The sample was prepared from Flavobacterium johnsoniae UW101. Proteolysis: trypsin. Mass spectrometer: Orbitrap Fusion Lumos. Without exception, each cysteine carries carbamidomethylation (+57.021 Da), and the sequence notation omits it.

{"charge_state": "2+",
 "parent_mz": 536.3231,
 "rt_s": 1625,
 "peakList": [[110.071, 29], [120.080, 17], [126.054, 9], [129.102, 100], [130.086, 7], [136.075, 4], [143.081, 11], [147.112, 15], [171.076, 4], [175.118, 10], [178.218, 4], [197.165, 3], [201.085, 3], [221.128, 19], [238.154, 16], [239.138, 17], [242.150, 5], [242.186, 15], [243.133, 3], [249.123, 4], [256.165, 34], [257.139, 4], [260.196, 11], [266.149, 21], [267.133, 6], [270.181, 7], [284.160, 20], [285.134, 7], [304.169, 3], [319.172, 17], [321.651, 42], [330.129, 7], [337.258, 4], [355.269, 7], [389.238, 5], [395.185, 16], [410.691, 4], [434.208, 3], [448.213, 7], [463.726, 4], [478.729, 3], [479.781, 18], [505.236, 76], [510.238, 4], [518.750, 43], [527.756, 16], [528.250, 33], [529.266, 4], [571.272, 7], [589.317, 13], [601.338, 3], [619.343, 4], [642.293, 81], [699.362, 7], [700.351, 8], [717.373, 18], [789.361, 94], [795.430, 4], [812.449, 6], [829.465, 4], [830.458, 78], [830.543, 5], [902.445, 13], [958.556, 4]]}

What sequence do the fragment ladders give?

Neutral precursor mass: 1070.632 Da, from m/z 536.3231 at charge 2+.

y ions: C-terminus first, starting mass water plus a proton (19.018):
y1 147.112: +128.094 = K
y2 260.196: +113.084 = L/I
y3 389.238: +129.042 = E
y5 589.317: +200.079 = a gap consistent with A + E
y6 717.373: +128.056 = Q
y7 830.458: +113.085 = L/I
y8 958.556: +128.098 = K
From the final y ion to the whole peptide (MH+): 113.08 = L/I

Take a proton (1.007) as the start and read the b series from the N-terminus:
b2 242.186: +241.179 = a gap consistent with K + L/I
b3 355.269: +113.083 = L/I
b? 812.449: +457.180 = residues left unassigned
From the end of the b ladder to the whole peptide (MH+, less water): 241.18 = a gap consistent with K + L/I

Sequence with mass gaps: LKLQ<gap 200.079>ELK. Any L could be I.

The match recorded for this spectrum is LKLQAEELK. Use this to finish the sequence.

200.079 = AE (calculated 200.080)
Its calculated mass is 1070.634 Da, and the precursor gives 1070.632.

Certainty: 0.99
Peak labels:
129.10  y1-H2O
130.09  y1-NH3
147.11  y1
242.19  b2
260.20  y2
330.13  internal AEE
337.26  b3-H2O
355.27  b3
389.24  y3
479.78  y8 2+
589.32  y5
699.36  y6-H2O
700.35  y6-NH3
717.37  y6
812.45  b7
830.46  y7
958.56  y8